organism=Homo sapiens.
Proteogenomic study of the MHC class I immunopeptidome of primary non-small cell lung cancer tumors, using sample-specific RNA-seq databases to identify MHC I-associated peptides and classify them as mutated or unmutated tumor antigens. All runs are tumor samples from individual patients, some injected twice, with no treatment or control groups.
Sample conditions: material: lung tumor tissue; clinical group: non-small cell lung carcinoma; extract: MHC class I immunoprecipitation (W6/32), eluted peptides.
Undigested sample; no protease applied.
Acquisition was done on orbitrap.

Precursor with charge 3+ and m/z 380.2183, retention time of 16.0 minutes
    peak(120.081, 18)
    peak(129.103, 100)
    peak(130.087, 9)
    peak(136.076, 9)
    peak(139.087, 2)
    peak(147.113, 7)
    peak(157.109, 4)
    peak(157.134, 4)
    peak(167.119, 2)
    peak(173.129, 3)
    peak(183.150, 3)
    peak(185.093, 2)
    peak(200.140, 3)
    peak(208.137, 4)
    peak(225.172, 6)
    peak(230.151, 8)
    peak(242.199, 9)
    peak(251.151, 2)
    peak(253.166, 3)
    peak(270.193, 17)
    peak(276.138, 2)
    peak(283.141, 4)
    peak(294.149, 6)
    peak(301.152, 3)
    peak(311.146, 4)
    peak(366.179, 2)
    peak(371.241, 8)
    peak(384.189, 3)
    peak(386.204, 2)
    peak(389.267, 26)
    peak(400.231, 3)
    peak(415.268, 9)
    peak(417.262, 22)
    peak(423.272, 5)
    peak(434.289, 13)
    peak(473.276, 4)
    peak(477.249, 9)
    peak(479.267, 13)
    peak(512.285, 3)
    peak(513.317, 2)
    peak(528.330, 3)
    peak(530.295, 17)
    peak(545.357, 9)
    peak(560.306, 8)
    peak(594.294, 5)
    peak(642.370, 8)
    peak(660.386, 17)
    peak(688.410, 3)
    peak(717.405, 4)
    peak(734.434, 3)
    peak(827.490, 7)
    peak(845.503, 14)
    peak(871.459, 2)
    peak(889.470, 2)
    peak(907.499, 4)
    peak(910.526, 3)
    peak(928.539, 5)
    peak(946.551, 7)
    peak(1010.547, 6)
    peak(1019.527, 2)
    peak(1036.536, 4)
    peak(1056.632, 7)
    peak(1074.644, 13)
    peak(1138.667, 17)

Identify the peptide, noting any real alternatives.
{"RLFKDGKM[+15.9949]K": 0.99}

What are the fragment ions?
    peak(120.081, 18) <immonium F>
    peak(129.103, 100) <y1-H2O>
    peak(130.087, 9) <y1-NH3>
    peak(136.076, 9) <unassigned>
    peak(139.087, 2) <unassigned>
    peak(147.113, 7) <y1>
    peak(157.109, 4) <unassigned>
    peak(157.134, 4) <unassigned>
    peak(167.119, 2) <unassigned>
    peak(173.129, 3) <unassigned>
    peak(183.150, 3) <unassigned>
    peak(185.093, 2) <unassigned>
    peak(200.140, 3) <unassigned>
    peak(208.137, 4) <unassigned>
    peak(225.172, 6) <unassigned>
    peak(230.151, 8) <y2-CH4SO>
    peak(242.199, 9) <a2>
    peak(251.151, 2) <unassigned>
    peak(253.166, 3) <b2-NH3>
    peak(270.193, 17) <b2>
    peak(276.138, 2) <y2-H2O>
    peak(283.141, 4) <unassigned>
    peak(294.149, 6) <y2>
    peak(301.152, 3) <int KDG>
    peak(311.146, 4) <unassigned>
    peak(366.179, 2) <unassigned>
    peak(371.241, 8) <unassigned>
    peak(384.189, 3) <unassigned>
    peak(386.204, 2) <unassigned>
    peak(389.267, 26) <a3>
    peak(400.231, 3) <b3-NH3>
    peak(415.268, 9) <y4-CH4SO>
    peak(417.262, 22) <b3>
    peak(423.272, 5) <unassigned>
    peak(434.289, 13) <unassigned>
    peak(473.276, 4) <unassigned>
    peak(477.249, 9) <unassigned>
    peak(479.267, 13) <y4>
    peak(512.285, 3) <unassigned>
    peak(513.317, 2) <unassigned>
    peak(528.330, 3) <b4-NH3>
    peak(530.295, 17) <y5-CH4SO>
    peak(545.357, 9) <b4>
    peak(560.306, 8) <unassigned>
    peak(594.294, 5) <y5>
    peak(642.370, 8) <b5-H2O>
    peak(660.386, 17) <b5>
    peak(688.410, 3) <unassigned>
    peak(717.405, 4) <b6>
    peak(734.434, 3) <unassigned>
    peak(827.490, 7) <b7-H2O>
    peak(845.503, 14) <b7>
    peak(871.459, 2) <unassigned>
    peak(889.470, 2) <unassigned>
    peak(907.499, 4) <unassigned>
    peak(910.526, 3) <unassigned>
    peak(928.539, 5) <b8-CH4SO>
    peak(946.551, 7) <unassigned>
    peak(1010.547, 6) <unassigned>
    peak(1019.527, 2) <unassigned>
    peak(1036.536, 4) <unassigned>
    peak(1056.632, 7) <unassigned>
    peak(1074.644, 13) <unassigned>
    peak(1138.667, 17) <unassigned>

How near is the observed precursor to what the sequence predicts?
Taking 380.2182 as the calculated m/z, the error equals +0.2 ppm.